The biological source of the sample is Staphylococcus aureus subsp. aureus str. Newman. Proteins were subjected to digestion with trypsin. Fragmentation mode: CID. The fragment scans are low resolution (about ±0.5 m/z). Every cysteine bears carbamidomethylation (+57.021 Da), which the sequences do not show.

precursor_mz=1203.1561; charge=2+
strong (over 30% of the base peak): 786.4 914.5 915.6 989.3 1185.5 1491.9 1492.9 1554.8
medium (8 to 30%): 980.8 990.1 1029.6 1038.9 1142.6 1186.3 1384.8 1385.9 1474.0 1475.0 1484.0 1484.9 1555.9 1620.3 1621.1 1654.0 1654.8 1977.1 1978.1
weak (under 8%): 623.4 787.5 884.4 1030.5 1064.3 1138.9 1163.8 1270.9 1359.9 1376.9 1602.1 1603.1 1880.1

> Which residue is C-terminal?
The residue is arginine (R).

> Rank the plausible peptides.
EAEVPIIVAVNKIDKPTSNPDR
Conf.: high, 99%

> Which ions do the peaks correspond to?
b_12-H2O++ = 623.4, y_7 = 786.4, y_7 isotope = 787.5, y_8 = 914.5, y_8 isotope = 915.6, y_18++ = 989.3, y_9 = 1029.6, y_9 isotope = 1030.5, y_19++ = 1038.9, y_21++ = 1138.9, y_10 = 1142.6, y_11 = 1270.9, b_13-NH3 = 1359.9, b_13 = 1376.9, y_12 = 1384.8, y_12 isotope = 1385.9, b_14-H2O = 1474.0, b_14-H2O isotope = 1475.0, y_13 = 1484.0, y_13 isotope = 1484.9, b_14 = 1491.9, b_14 isotope = 1492.9, y_14 = 1554.8, y_14 isotope = 1555.9, b_15-H2O = 1602.1, y_15 = 1654.0, y_15 isotope = 1654.8, y_17 = 1880.1, y_18 = 1977.1, y_18 isotope = 1978.1

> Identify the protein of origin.
Translation initiation factor IF-2 (infB, A6QGG8), residues 306 to 327.

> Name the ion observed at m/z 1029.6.
At m/z 1029.6 the ion is y_9, which denotes the last 9 residues (DKPTSNPDR), charge 1+.

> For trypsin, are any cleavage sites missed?
Uncut after K12; total 1.

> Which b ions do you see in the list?
b13 and b14.